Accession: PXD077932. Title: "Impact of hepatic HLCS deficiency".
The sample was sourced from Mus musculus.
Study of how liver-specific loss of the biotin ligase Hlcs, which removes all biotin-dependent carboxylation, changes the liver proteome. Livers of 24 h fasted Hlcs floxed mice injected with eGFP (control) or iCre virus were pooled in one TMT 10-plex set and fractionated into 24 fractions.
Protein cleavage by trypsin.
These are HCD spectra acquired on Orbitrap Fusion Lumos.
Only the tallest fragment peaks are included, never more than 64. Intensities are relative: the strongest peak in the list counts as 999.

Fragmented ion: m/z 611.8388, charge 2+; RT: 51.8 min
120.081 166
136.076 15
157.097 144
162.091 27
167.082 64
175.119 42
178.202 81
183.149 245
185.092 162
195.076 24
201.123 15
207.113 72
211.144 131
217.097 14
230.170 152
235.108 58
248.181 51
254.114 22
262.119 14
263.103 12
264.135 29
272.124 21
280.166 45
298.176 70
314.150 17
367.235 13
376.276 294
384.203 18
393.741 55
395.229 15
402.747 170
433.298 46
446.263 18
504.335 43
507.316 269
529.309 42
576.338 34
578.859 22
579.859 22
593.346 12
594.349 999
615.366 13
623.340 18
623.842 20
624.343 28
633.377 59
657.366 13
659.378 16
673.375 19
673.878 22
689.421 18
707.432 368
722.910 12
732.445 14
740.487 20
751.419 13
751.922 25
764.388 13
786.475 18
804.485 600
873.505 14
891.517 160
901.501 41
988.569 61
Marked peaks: y1 +K(tmt) = 376.276; y2 +M = 507.316; y3 +S = 594.349; y4 +L = 707.432; y5 +P = 804.485; y5++ = 402.747; y6 +S = 891.517; y6++ = 446.263; y7 +P = 988.569; b2 +FS = 235.108; y3-H2O = 576.338; y4-H2O = 689.421; y5-H2O = 786.475; y5-H2O++ = 393.741; y6-H2O = 873.505; b2-H2O = 217.097; b3-H2O = 314.150; a2 = 207.113; SP-CO internal = 157.097; SP-H2O internal = 167.082; PL-CO internal = 183.149; SP internal = 185.092; LS internal = 201.123; PL internal = 211.144; SPS-H2O internal = 254.114; SPS internal = 272.124; SPL-H2O internal = 280.166; SPL internal = 298.176; PSPL internal = 395.229; imm F = 120.081; intact tag = 230.170
Peptide candidates:
1. FSPSPLSMK(tmt) (confidence 0.99)
PTMs: a TMT 6/10/11-plex tag on K9; Chemical formula: C53[13C]4H92N11[15N]O15S; Theoretical neutral mass: 1221.6630 Da; Matched intensity: 84%; Bonds covered: 7 of 8; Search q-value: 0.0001; Precursor neutral mass: 1221.663 Da; Stretches of unproven order: F1-S2